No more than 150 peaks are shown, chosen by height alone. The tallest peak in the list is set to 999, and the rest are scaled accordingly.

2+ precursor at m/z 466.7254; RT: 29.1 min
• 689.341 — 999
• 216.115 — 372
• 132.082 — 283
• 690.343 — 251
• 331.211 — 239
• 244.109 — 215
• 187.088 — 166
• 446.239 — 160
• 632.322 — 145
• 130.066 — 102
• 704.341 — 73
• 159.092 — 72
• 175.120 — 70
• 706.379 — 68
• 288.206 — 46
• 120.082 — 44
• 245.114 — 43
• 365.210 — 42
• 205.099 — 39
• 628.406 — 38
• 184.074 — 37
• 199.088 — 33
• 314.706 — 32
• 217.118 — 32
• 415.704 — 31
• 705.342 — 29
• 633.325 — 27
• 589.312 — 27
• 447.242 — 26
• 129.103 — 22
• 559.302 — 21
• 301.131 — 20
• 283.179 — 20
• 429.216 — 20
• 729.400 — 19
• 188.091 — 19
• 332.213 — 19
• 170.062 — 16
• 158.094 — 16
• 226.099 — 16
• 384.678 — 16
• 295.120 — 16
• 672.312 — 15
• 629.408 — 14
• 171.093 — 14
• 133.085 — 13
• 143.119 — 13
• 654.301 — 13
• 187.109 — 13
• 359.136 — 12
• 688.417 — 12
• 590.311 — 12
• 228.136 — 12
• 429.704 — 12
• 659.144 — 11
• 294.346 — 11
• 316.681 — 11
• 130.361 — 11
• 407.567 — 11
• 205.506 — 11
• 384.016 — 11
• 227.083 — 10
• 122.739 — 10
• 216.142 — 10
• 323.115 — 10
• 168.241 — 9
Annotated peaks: 175.12 y1+ +R, 331.21 y3+ +GV, 446.24 y4+ +D, 632.32 y5+ +W, 689.34 y6+ +G, 244.11 b2+ +GW, 301.13 b3+ +G, 158.09 y1-NH3+, 429.22 y4-NH3+, 672.31 y6-NH3+, 429.70 y7-NH3++, 226.10 b2-H2O+, 216.12 a2+, 359.14 int GWD, 159.09 Imm-W, 217.12 a2+ iso1, 245.11 b2+ iso1, 332.21 y3+ iso1, 447.24 y4+ iso1, 633.33 y5+ iso1, 690.34 y6+ iso1
Sequence: GWGWDGVR
Confidence: firm, 99%
Formula: C43H57N13O11; Monoisotopic mass: 931.4300 Da; Error: +6.6 ppm; Share of listed intensity explained: 65%; Bonds covered: 5 of 7; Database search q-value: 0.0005; Protein match: Stage II sporulation protein E (SpoIIE) (SAMN02745219_02960, A0A1M6KRX7); Protein positions: 168-175; Observed mass: 931.436 Da; Order taken from the database: G1-W2, G6-V7

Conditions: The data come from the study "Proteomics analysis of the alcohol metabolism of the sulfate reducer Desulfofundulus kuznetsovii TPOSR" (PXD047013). The sample comes from Desulfofundulus sp. TPOSR. The sample: strain: TPOSR (DSM 110707); genome: GCF_011393055.1; material: cells; time: mid-exponential phase. Enzyme: trypsin. Instrument: Orbitrap Exploris 480; fragmentation: HCD.